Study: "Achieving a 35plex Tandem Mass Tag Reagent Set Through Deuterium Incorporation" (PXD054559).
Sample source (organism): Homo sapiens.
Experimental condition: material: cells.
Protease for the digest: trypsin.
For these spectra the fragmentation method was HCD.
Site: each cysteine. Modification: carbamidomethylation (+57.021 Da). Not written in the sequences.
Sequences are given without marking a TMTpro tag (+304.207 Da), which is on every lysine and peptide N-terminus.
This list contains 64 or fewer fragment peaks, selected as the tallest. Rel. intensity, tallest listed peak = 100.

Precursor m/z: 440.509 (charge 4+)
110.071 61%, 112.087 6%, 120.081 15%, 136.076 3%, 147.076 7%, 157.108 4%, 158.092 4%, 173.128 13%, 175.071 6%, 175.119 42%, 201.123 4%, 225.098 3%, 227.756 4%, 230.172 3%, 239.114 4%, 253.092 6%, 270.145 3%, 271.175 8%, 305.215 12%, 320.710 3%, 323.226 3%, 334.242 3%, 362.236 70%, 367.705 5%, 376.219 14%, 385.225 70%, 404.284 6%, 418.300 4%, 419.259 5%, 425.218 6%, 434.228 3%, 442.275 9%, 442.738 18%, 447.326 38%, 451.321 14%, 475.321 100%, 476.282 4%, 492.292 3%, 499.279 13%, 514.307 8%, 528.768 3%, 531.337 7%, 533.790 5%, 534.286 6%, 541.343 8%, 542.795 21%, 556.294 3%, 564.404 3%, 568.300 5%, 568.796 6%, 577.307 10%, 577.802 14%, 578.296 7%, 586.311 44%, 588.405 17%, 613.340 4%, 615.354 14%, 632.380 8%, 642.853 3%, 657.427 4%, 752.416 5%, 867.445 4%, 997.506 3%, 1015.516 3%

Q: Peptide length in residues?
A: 13 residues.

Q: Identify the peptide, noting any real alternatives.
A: GLLSSLDHTSIRR - near certain, 99%

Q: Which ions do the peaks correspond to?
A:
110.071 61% immonium H, 112.087 6% immonium R-NH3, 120.081 15% unassigned, 136.076 3% unassigned, 147.076 7% int SS-CO, 157.108 4% y1-H2O, 158.092 4% y1-NH3, 173.128 13% int LS-CO, 175.071 6% int SS, 175.119 42% y1, 201.123 4% int LS, 225.098 3% int DH-CO, 227.756 4% unassigned, 230.172 3% unassigned, 239.114 4% int HT, 253.092 6% int DH, 270.145 3% unassigned, 271.175 8% unassigned, 305.215 12% intact tag, 320.710 3% unassigned, 323.226 3% unassigned, 334.242 3% a1, 362.236 70% b1, 367.705 5% unassigned, 376.219 14% y6-H2O 2+, 385.225 70% y6 2+, 404.284 6% unassigned, 418.300 4% unassigned, 419.259 5% unassigned, 425.218 6% unassigned, 434.228 3% y7-NH3 2+, 442.275 9% unassigned, 442.738 18% y7 2+, 447.326 38% a2, 451.321 14% unassigned, 475.321 100% b2, 476.282 4% unassigned, 492.292 3% unassigned, 499.279 13% y8 2+, 514.307 8% y4-NH3, 528.768 3% unassigned, 531.337 7% y4, 533.790 5% y9-H2O 2+, 534.286 6% y9-NH3 2+, 541.343 8% unassigned, 542.795 21% y9 2+, 556.294 3% unassigned, 564.404 3% unassigned, 568.300 5% unassigned, 568.796 6% unassigned, 577.307 10% y10-H2O 2+, 577.802 14% y10-NH3 2+, 578.296 7% unassigned, 586.311 44% y10 2+, 588.405 17% b3, 613.340 4% unassigned, 615.354 14% y5-NH3, 632.380 8% y5, 642.853 3% y11 2+, 657.427 4% b4-H2O, 752.416 5% y6-NH3, 867.445 4% y7-NH3, 997.506 3% unassigned, 1015.516 3% unassigned

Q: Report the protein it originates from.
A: Cytochrome c1, heme protein, mitochondrial (CYC1, P08574), residues 100 to 112.

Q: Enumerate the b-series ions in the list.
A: b1, b2 and b3.

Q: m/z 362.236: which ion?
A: m/z 362.236 is assigned as b1, that is, the first residue (G), charge 1+.